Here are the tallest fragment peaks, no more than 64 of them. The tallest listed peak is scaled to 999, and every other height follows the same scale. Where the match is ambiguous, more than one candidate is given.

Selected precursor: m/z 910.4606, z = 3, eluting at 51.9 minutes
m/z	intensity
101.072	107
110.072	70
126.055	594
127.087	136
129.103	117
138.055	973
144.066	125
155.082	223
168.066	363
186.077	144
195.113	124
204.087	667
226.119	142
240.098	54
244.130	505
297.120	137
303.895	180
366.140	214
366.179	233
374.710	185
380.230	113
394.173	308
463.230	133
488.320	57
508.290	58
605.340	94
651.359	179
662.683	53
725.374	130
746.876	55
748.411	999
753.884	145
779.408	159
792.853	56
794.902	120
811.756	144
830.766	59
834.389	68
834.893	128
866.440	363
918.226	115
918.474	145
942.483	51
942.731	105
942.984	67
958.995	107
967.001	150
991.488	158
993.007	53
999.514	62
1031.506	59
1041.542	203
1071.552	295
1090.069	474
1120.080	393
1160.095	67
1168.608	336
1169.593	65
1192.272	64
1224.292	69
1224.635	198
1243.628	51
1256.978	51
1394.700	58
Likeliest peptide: [Gln->pyro-Glu]-QQGPPPPQGKPQGPPQQGGHPPPPQGR
Certainty: 99%
Also possible: none close
PTMs: cyclisation to pyroglutamate on the N-terminus; Molecular formula: C120H181N39O35; Calculated mass: 2728.3582 Da; Explained intensity: 39%; Backbone bonds with an ion: 12 of 26; Measured neutral mass: 2728.360 Da; Order not shown by the fragments: Q1-Q2, P7-Q8, G9-K10, P11-Q12, P14-Q17, G18-H20, P22-R27
Explained peaks:
imm. Q: 101.072
imm. H: 110.072
b2: 240.098
b3: 297.120
a4: 366.179
y7^2+: 374.710
b4: 394.173
internal PPQGK: 508.290
internal PPPQGK: 605.340
y6: 651.359
y14^2+: 725.374
y7: 748.411
y15^2+: 753.884
y24^3+: 811.756
y25^3+: 830.766
y17^2+: 866.440
y19^2+: 958.995
b20^2+: 991.488
y10: 999.514
b21-17^2+: 1031.506
y21^2+: 1071.552
y22^2+: 1120.080
y23-17^2+: 1160.095
y23^2+: 1168.608

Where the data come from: The sample is from Homo sapiens. Recorded for this sample: material: stimulated saliva; extract: LysC and trypsin digest; method: nano-LC C18 reversed phase, Q Exactive HF, top12 DDA HCD. Frag. method: HCD.